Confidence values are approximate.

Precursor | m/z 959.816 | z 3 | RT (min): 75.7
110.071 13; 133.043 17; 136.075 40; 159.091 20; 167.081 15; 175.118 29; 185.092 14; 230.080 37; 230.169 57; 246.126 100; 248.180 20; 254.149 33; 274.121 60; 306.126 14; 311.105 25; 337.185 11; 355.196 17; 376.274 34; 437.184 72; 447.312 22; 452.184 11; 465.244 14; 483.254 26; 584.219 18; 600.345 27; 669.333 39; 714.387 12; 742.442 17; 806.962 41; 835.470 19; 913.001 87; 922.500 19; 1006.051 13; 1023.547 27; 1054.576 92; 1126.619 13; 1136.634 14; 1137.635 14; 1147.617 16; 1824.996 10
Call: C(cam)LYM(ox)WPSVPDEK(tmt)GELLNPAGTVR 99%
Modifications: carbamidomethylation on C1, oxidation on M4 and a TMT 6/10/11-plex tag on K12
Molecular formula: C125[13C]4H202N31[15N]O38S2
Theoretical neutral mass: 2876.4404 Da
Bond coverage: 12 of 22
Precursor neutral mass: 2876.426 Da
Order not shown by the fragments: C1-L2, S7-V8, P9-D10, G13-L16, P18-V22
Peak labels:
110.071 13 = ?; 133.043 17 = a1; 136.075 40 = Imm-Y; 159.091 20 = Imm-W; 167.081 15 = int(PS-H2O); 175.118 29 = y1; 185.092 14 = int(PS); 230.080 37 = ?; 230.169 57 = whole tag; 246.126 100 = a2; 248.180 20 = ?; 254.149 33 = ?; 274.121 60 = b2; 306.126 14 = ?; 311.105 25 = int(YM(ox)); 337.185 11 = ?; 355.196 17 = ?; 376.274 34 = ?; 437.184 72 = b3; 447.312 22 = ?; 452.184 11 = ?; 465.244 14 = ?; 483.254 26 = ?; 584.219 18 = b4; 600.345 27 = y6; 669.333 39 = ?; 714.387 12 = y7; 742.442 17 = y12++; 806.962 41 = y13++; 835.470 19 = ?; 913.001 87 = y15++; 922.500 19 = ?; 1006.051 13 = y17++; 1023.547 27 = ?; 1054.576 92 = y18++; 1126.619 13 = y11; 1136.634 14 = ?; 1137.635 14 = ?; 1147.617 16 = y19++; 1824.996 10 = y15

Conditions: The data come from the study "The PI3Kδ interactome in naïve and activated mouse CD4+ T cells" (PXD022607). Sample source (organism): Mus musculus. Recorded for this sample: material: CD4+ T cell blasts; extract: streptavidin affinity purification; mixed: p110δ-AviTag vs control pull-down, unstimulated vs TCR-stimulated. The digestion used trypsin. Instrument and fragmentation method: Q Exactive Plus, HCD.